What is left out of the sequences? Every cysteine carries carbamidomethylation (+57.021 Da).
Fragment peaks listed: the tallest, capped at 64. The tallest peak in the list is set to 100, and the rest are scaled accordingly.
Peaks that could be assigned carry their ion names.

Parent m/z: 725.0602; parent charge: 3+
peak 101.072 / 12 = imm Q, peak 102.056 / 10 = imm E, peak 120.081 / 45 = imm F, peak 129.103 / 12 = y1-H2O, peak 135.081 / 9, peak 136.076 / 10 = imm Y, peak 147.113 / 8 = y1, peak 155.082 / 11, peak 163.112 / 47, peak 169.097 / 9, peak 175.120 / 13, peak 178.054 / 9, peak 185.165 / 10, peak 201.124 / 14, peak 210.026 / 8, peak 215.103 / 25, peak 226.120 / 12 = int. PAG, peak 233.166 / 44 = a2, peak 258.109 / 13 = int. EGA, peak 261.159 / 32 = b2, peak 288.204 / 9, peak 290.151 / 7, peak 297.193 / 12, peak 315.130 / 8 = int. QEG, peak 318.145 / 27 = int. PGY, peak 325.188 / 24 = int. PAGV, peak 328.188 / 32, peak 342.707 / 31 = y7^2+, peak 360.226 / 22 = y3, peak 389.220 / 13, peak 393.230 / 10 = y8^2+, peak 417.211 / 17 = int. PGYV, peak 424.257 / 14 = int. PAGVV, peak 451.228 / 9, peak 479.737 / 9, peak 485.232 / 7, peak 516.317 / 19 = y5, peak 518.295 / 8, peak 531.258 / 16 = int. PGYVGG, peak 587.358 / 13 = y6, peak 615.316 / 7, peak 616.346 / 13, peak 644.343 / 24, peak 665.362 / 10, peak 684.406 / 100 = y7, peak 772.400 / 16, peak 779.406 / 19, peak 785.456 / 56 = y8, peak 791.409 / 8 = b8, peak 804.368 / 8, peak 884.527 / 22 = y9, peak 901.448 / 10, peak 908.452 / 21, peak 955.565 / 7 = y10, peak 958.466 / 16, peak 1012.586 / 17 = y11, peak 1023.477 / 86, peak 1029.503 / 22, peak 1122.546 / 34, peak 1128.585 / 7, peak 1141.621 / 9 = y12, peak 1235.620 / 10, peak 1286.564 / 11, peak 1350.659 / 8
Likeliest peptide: FLPGYVGGIQEGAVTPAGVVNK
Conf.: 99%
Also possible: n/a
Modified residues: none
Formula: C100H157N25O29
Calculated mass: 2172.1579 Da
Error: +0.4 ppm
Explained intensity: 52%
Backbone bonds with an ion: 12 of 21
From protein: 7-dehydrocholesterol reductase (DHCR7, Q9UBM7)
Organism: Homo sapiens
Precursor neutral mass: 2172.159 Da
Order not fixed by the main ion series: F1-L2, P3-G8, I9-Q10, G18-V19, V20-N21

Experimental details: Species: Homo sapiens. The proteins underwent trypsin digestion. The technique used to fragment the peptides was HCD.